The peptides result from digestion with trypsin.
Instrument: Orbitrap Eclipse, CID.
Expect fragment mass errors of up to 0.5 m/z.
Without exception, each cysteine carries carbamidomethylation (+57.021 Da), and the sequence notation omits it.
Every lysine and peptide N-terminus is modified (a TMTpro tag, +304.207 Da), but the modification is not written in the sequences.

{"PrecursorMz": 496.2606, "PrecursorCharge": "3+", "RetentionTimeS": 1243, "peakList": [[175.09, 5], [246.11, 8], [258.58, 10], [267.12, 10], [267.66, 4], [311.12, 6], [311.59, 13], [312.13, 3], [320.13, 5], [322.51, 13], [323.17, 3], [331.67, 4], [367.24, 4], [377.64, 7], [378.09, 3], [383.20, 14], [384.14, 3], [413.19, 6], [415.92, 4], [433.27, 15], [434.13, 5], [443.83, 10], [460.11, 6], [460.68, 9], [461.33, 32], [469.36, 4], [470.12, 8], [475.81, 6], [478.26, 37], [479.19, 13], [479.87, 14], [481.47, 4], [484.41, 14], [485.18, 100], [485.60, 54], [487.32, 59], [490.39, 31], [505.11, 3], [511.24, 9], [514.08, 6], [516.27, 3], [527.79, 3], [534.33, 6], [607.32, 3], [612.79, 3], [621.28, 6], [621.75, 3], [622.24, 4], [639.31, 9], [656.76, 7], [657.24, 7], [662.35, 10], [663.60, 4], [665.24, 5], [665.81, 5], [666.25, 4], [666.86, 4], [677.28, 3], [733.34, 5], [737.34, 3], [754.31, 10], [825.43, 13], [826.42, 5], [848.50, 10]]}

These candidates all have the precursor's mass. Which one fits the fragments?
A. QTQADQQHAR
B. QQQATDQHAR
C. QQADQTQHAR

Option A, QTQADQQHAR. Matched fragment ions of the b and y series: 18 for A, 8 for B and 9 for C.

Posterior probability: 99%
Annotation:
p-H2O^3+ 490.39
b1 433.27
y3 383.20
b6-H2O^2+ 479.87
y7 825.43
b5 848.50
b3 662.35
y6 754.31
y5 639.31
y4 511.24
y2 246.11
y6^2+ 377.64
b2 534.33
y7^2+ 413.19
b1 iso1 434.13
b4 733.34
y5^2+ 320.13
y7 iso1 826.42
y1 175.09
b2-H2O 516.27
y3 iso1 384.14
y9^2+ 527.79